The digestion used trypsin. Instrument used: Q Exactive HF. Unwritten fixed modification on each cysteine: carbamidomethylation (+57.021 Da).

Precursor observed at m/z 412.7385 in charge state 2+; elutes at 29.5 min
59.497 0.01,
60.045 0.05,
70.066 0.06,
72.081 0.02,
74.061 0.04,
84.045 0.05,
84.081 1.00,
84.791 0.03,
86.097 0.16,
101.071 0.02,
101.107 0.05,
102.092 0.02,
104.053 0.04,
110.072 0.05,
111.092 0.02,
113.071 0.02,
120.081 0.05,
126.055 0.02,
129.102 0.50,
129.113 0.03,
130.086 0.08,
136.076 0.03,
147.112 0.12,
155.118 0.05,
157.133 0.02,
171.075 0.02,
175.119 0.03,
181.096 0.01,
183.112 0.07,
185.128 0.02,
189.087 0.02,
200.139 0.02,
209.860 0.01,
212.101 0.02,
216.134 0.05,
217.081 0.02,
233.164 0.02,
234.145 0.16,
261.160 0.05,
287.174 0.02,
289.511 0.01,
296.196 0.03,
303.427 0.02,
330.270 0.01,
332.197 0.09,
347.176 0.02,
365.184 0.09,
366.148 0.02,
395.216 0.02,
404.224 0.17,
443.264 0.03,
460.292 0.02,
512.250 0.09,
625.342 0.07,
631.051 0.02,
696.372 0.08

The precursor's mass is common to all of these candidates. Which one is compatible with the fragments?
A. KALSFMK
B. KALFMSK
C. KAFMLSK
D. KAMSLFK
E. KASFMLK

Candidate B, KALFMSK. Matched b and y ions by option: 5 for A, 8 for B, 5 for C, 4 for D and 5 for E.

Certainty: 0.99
Matched peaks:
ion	m/z
Imm-S	60.045
Imm-K-NH3	84.081
Imm-L/I	86.097
a1+	101.107
Imm-M	104.053
Imm-F	120.081
y1-H2O+	129.102
y1-NH3+	130.086
y1+	147.112
b2-NH3+	183.112
b2+	200.139
y2-H2O+	216.134
y2+	234.145
b3-NH3+	296.196
int. ALF	332.197
y3-H2O+	347.176
y3+	365.184
int. FMS	366.148
precursor-NH3++	404.224
b4-NH3+	443.264
b4+	460.292
y4+	512.250
y5+	625.342
y6+	696.372